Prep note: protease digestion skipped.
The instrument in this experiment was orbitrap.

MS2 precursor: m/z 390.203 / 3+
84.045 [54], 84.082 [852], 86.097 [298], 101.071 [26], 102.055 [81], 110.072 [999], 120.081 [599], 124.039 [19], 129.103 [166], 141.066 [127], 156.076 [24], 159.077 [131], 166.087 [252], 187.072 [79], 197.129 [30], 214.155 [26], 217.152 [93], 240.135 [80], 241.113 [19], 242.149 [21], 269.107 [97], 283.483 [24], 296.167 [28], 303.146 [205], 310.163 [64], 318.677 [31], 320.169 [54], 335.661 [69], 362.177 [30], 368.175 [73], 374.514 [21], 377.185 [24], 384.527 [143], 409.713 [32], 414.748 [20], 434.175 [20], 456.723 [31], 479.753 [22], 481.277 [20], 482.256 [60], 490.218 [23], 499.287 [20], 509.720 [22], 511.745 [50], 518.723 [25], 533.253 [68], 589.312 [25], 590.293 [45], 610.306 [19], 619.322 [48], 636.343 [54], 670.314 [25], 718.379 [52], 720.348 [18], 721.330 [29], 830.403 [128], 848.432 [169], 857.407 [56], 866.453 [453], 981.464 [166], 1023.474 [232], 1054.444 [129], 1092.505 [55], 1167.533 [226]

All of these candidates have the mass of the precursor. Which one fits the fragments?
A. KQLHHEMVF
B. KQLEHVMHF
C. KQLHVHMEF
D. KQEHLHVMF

B. Matched b and y ions stand at 2 for A, 10 for B, 2 for C and 5 for D.

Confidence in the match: 0.99
Assignments: 84.05 -> imm. E-H2O, 84.08 -> imm. K-NH3, 86.10 -> imm. L/I, 101.07 -> imm. Q, 102.06 -> imm. E, 110.07 -> imm. H, 120.08 -> imm. F, 166.09 -> y1, 214.16 -> internal QL-CO, 240.14 -> b2-NH3, 241.11 -> internal MH-CO, 242.15 -> internal QL, 269.11 -> internal MH, 303.15 -> y2, 310.16 -> b5-NH3++, 318.68 -> b5++, 335.66 -> y5++, 368.18 -> internal HVM, 384.53 -> precursor-NH3+++, 456.72 -> y7++, 481.28 -> b4-H2O, 482.26 -> b4-NH3, 499.29 -> b4, 511.75 -> y8-H2O++, 533.25 -> y4, 619.32 -> b5-NH3, 636.34 -> b5, 670.31 -> y5, 718.38 -> b6-NH3, 848.43 -> b7-H2O, 866.45 -> b7, 1023.47 -> y8-NH3